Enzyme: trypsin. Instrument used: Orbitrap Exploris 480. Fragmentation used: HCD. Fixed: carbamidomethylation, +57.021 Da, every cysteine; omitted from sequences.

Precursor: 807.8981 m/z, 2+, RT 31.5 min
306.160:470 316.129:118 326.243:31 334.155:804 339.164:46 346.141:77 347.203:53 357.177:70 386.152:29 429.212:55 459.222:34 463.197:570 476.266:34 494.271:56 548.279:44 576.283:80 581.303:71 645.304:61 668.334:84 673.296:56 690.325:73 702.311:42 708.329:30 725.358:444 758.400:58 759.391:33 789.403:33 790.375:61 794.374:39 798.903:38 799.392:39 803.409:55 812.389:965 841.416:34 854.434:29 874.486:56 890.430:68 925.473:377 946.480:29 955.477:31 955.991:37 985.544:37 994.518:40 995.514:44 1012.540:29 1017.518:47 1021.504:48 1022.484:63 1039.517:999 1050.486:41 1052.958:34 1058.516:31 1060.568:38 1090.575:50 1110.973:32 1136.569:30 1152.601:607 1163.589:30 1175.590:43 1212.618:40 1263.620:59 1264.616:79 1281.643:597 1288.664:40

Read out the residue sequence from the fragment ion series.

The precursor is at m/z 807.8981, its charge is 2+, and its neutral mass is 1613.782 Da.

Reading the y ions from the C-terminus, with water plus a proton (19.018) as the start:
y ion 347.203: +328.185 = an unassigned stretch
y ion 494.271: +147.068 = F
y ion 581.303: +87.032 = S
y ion 668.334: +87.031 = S
y ion 725.358: +57.024 = G
y ion 812.389: +87.031 = S
y ion 925.473: +113.084 = L/I
y ion 1039.517: +114.044 = N
y ion 1152.601: +113.084 = L/I
y ion 1281.643: +129.042 = E
Remaining mass between the last y ion and MH+: 333.15 = maybe F + W; order not shown

b series | from N-terminus | start H+ (1.007):
b2 334.155: +333.148 = maybe F + W; order not shown
b3 463.197: +129.042 = E
b4 576.283: +113.086 = L/I
b5 690.325: +114.042 = N
b6 803.409: +113.084 = L/I

Sequence with mass gaps: [333.148]ELNLSGSSF[328.185]. Any L could be I.

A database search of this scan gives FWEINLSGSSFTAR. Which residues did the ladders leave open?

- FW: calculated 333.148, observed 333.148
- TAR: calculated 328.186, observed 328.185
The peptide's calculated mass is 1613.784 Da.

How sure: 0.99
Peak labels:
ion	m/z
a2	306.160
WE internal	316.129
b2	334.155
EIN-H2O internal	339.164
y3	347.203
EIN internal	357.177
WEI internal	429.212
b3	463.197
y4-H2O	476.266
y4	494.271
b4	576.283
y5	581.303
y6	668.334
b5-NH3	673.296
b5	690.325
y7-NH3	708.329
y7	725.358
y8-H2O	794.374
p-NH3²⁺	799.392
b6	803.409
y8	812.389
y9	925.473
y10-H2O	1021.504
y10-NH3	1022.484
y10	1039.517
y11	1152.601
y12-NH3	1264.616
y12	1281.643